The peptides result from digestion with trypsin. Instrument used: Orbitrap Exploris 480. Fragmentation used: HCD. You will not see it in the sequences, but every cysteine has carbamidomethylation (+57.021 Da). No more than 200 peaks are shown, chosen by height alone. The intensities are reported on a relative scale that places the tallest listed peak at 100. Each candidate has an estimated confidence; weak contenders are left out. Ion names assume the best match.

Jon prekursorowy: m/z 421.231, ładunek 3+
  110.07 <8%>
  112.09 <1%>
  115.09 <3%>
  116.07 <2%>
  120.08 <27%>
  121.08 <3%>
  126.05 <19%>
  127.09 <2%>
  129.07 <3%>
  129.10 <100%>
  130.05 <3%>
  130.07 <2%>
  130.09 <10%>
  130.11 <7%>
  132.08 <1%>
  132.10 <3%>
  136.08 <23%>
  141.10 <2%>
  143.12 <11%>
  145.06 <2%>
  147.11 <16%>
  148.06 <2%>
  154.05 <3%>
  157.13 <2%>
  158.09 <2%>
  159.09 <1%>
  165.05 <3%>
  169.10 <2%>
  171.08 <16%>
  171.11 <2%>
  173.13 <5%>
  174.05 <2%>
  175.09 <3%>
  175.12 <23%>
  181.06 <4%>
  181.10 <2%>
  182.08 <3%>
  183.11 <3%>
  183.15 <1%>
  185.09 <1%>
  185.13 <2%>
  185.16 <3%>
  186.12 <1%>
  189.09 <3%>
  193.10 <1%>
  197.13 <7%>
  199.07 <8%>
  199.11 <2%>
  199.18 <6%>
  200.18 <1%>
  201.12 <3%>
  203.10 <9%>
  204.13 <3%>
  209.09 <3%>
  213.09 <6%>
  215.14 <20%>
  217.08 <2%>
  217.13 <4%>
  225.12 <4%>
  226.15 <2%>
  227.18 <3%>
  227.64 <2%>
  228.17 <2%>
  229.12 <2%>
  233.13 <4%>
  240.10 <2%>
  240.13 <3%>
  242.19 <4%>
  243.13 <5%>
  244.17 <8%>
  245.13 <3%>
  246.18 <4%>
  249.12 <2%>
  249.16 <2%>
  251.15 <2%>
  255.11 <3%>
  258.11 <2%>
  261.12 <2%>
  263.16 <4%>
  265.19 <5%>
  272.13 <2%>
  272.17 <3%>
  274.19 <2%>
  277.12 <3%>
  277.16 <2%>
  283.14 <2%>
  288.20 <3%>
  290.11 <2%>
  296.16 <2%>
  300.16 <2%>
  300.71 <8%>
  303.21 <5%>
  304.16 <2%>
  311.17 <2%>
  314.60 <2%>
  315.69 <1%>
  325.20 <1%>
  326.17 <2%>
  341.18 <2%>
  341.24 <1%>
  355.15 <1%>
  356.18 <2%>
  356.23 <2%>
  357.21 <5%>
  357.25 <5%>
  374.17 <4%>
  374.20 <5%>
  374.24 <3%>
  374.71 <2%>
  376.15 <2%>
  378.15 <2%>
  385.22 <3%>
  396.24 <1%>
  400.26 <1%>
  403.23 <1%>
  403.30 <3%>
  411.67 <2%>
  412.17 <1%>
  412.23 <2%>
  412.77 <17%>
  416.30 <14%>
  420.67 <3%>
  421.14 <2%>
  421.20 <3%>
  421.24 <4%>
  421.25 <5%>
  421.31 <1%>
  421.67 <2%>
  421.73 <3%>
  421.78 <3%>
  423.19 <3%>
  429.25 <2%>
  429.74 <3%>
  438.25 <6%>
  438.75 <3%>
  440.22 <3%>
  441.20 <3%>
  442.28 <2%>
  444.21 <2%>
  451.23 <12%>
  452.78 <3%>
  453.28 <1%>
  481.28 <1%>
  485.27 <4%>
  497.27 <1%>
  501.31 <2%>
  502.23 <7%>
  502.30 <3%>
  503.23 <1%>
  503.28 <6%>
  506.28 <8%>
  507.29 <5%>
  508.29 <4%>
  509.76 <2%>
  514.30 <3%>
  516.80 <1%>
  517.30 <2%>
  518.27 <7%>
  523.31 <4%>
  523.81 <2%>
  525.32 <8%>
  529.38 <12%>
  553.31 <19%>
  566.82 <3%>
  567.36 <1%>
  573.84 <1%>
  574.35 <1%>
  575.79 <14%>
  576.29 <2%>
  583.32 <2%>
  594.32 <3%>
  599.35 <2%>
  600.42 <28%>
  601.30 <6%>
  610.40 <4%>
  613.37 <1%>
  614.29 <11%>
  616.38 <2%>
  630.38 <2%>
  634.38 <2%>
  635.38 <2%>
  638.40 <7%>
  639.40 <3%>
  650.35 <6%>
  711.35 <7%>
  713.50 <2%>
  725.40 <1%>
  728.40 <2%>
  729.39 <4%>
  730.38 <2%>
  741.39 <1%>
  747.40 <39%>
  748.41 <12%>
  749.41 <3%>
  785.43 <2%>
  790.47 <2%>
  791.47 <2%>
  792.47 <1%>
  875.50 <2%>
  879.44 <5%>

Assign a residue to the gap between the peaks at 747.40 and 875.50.
gap=128.10; residue=lysine (K); residue mass=128.09

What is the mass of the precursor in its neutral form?
It comes to 1260.671 Da, via (m/z − 1.00728) × 3.

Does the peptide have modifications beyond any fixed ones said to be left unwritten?
The answer is no.

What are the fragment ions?
y1 +K (147.11); y2 +V (246.18); y3 +Q (374.24); y4 +E (503.28); y5 +F (650.35); y6 +P (747.40); y6++ (374.20); y7 +K (875.50); y7++ (438.25); y9++ +GL (523.31); y10++ +S (566.82); b2 +ES (217.08); y1-H2O (129.10); y1-NH3 (130.09); y2-H2O (228.17); y3-H2O (356.23); y3-NH3 (357.21); y4-H2O (485.27); y6-H2O (729.39); y6-NH3 (730.38); y7-H2O++ (429.25); y7-NH3++ (429.74); y9-H2O++ (514.30); b2-H2O (199.07); b5-H2O (497.27); b6-H2O (594.32); b7-H2O (741.39); a2 (189.09); internal PFE (374.17); internal PFEQ (502.23); internal PFEQV (601.30); imm(F) (120.08); imm(F) isotope (121.08); y6++ isotope (374.71); y7++ isotope (438.75); internal PFEQ isotope (503.23); y9++ isotope (523.81); y6 isotope (748.41); y6 2nd isotope (749.41)

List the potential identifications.
ESGLKPFEQVK
Est. probability: 0.99

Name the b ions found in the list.
b2.

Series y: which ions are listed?
y1, y2, y3, y4, y5, y6, y7, y9 and y10.